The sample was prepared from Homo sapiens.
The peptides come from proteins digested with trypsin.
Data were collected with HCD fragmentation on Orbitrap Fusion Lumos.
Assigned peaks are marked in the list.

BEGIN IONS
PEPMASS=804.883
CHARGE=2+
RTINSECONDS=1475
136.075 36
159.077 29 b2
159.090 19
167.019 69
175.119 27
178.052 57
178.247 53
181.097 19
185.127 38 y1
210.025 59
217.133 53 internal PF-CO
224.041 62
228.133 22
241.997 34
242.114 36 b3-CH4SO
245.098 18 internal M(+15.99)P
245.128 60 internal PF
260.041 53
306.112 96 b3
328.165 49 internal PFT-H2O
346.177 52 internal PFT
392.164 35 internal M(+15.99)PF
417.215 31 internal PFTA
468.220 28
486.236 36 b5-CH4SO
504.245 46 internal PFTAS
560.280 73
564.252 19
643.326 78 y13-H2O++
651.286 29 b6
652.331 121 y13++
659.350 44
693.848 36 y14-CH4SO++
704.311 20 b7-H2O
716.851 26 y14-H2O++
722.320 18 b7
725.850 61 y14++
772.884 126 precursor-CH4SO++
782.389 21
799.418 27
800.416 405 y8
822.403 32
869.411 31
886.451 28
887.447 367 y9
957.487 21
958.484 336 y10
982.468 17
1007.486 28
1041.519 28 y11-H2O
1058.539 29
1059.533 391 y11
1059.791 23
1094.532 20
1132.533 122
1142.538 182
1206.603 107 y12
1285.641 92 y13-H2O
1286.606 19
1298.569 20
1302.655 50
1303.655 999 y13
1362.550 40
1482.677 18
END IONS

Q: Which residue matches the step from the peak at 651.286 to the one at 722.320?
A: Gap: 71.034 | Match: alanine (A) | Residue mass: 71.037

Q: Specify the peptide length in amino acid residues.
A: It contains 16 residues.

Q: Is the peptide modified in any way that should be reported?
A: Yes (oxidation on M3 and a heavy SILAC label on R16).

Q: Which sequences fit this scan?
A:
  SAM(+15.99)PFTASPASSTTAR(+10.01), 0.99

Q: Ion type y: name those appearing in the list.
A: y1, y8, y9, y10, y11, y12, y13 and y14.